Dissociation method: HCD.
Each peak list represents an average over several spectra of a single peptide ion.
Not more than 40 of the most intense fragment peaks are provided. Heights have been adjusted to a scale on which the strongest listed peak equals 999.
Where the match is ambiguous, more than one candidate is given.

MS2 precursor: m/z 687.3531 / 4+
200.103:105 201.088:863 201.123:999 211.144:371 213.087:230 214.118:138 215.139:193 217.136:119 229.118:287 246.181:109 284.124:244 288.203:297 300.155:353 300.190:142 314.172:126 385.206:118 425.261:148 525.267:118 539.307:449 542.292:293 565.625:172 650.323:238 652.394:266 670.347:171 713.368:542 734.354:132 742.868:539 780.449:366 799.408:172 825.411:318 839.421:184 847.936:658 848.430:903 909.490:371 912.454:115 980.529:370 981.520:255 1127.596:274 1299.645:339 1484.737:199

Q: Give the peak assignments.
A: {"int(AE)": 201.088, "b2": 201.123, "int(PI)": 211.144, "int(PD)": 213.087, "int(VN)": 214.118, "int(PDA)": 284.124, "y2": 288.203, "b3": 300.190, "y3": 425.261, "b5-NH3": 525.267, "y4": 539.307, "b5": 542.292, "y15 3+": 565.625, "y11 2+": 650.323, "y5": 652.394, "y13-NH3 2+": 734.354, "y13 2+": 742.868, "y6": 780.449, "y14 2+": 799.408, "b8": 825.411, "y15-NH3 2+": 839.421, "y15 2+": 847.936, "y15 2+ 13C": 848.430, "y7": 909.490, "y8": 980.529, "y8 13C": 981.520, "y9": 1127.596, "y11": 1299.645, "y13": 1484.737}

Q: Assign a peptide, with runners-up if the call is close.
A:
1) SLVNQPDAVGAPINAGDFAEQINHIR (0.99)

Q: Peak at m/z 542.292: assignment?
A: The identity of the m/z 542.292 peak is b5: the first 5 residues (SLVNQ), charge 1+.

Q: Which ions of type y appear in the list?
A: y2, y3, y4, y5, y6, y7, y8, y9, y11, y13, y14 and y15.

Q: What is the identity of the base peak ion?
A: The peak at m/z 201.123 comes from b2, that is, the first 2 residues (SL), charge 1+.